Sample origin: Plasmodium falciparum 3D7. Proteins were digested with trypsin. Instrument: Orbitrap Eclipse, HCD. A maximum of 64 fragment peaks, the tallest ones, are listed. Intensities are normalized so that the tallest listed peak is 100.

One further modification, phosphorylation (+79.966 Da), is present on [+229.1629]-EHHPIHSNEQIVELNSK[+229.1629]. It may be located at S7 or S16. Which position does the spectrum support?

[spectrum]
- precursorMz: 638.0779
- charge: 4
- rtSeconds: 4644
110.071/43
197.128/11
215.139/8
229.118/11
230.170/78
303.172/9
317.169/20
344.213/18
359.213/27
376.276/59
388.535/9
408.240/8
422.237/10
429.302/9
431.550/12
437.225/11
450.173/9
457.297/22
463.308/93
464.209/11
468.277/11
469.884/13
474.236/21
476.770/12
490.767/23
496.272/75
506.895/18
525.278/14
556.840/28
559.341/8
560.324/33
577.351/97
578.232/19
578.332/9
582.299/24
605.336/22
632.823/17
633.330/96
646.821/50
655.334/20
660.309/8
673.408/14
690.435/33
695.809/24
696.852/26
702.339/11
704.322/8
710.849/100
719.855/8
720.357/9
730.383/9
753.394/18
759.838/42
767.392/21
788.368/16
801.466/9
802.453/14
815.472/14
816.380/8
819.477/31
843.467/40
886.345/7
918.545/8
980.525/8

The site of modification is S7; the peptide is [+229.1629]-EHHPIHS[+79.9663]NEQIVELNSK[+229.1629]. Ion(s) y2 at 463.308, y3 at 577.351 and b10²⁺ at 759.838: match for S7, no match for S16.

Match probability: 99%
Interpreted peaks: 110.071 imm(H), 229.118 internal VE, 230.170 whole tag, 317.169 b3²⁺, 359.213 b1, 376.276 y1, 422.237 b5²⁺, 463.308 y2, 464.209 b9³⁺, 468.277 a2, 490.767 b6²⁺, 496.272 b2, 506.895 b10³⁺, 525.278 b7-H3PO4²⁺, 559.341 y3-H2O, 560.324 y3-NH3, 577.351 y3, 582.299 b8-H3PO4²⁺, 605.336 a3, 633.330 b3, 646.821 b9-H3PO4²⁺, 673.408 y4-NH3, 690.435 y4, 695.809 b9²⁺, 710.849 b10-H3PO4²⁺, 730.383 b4, 759.838 b10²⁺, 767.392 b11-H3PO4²⁺, 801.466 y5-H2O, 802.453 y5-NH3, 815.472 a5, 816.380 b11²⁺, 819.477 y5, 843.467 b5, 918.545 y6, 980.525 b6